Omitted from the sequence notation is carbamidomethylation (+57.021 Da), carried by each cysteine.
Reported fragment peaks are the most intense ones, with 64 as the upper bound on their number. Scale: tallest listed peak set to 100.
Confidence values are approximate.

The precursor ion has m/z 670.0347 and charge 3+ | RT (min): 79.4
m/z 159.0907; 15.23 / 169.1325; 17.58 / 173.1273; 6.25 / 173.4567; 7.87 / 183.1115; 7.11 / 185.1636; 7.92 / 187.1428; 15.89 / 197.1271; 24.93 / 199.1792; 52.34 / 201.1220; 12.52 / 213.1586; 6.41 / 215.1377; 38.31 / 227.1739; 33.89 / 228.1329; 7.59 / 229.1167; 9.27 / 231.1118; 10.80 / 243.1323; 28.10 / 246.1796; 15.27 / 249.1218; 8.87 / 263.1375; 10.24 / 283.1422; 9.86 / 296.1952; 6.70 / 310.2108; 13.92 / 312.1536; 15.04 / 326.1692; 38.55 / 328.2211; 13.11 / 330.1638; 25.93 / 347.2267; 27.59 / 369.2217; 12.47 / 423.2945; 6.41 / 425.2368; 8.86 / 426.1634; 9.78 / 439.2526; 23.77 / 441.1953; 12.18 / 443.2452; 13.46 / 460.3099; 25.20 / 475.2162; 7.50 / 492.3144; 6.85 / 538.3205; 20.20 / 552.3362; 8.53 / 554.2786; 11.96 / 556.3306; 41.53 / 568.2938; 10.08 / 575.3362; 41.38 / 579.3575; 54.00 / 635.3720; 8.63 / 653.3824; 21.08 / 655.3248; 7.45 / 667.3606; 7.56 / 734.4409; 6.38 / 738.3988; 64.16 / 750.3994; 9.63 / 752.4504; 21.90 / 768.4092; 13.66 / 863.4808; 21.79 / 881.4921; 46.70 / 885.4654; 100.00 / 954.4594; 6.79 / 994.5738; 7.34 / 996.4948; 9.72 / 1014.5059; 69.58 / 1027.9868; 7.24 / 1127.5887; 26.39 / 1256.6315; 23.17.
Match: ILTLDPVEIEFYDLTVK
Certainty: 0.99
Modified residues: none
Theoretical neutral mass: 2007.0816 Da
Precursor mass error: +0.3 ppm
Fragment matches:
y2 246.1796
y3 347.2267
y4 460.3099
y5 575.3362
y6 738.3988
y7 885.4654
y8 1014.5059
y9 1127.5887
y10 1256.6315
b2 227.1739
b3 328.2211
b5 556.3306
b6 653.3824
b7 752.4504
b8 881.4921
b9 994.5738
y8-H2O 996.4948
b3-H2O 310.2108
b4-H2O 423.2945
b5-H2O 538.3205
b6-H2O 635.3720
b7-H2O 734.4409
b8-H2O 863.4808
a2 199.1792
internal PV-CO 169.1325
internal TV-CO 173.1273
internal TV-H2O 183.1115
internal LT-CO 187.1428
internal PV 197.1271
internal TV 201.1220
internal LT 215.1377
internal LD 229.1167
internal EI 243.1323
internal DPV 312.1536
internal LDP 326.1692
internal TLD 330.1638
internal LDPV 425.2368
internal FYD 426.1634
internal PVEI 439.2526
internal DPVE 441.1953
internal LTLD 443.2452
internal PVEIE 568.2938

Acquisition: Recorded for this sample: organism: mouse gut microbiome with Escherichia coli spike-in; material: feces peptides spiked with E. coli peptides; treatment: 13C-labeled E. coli peptide spike-in; dose: 50 atom% 13C. Cleavage enzyme: trypsin. Measured on Orbitrap Fusion (HCD).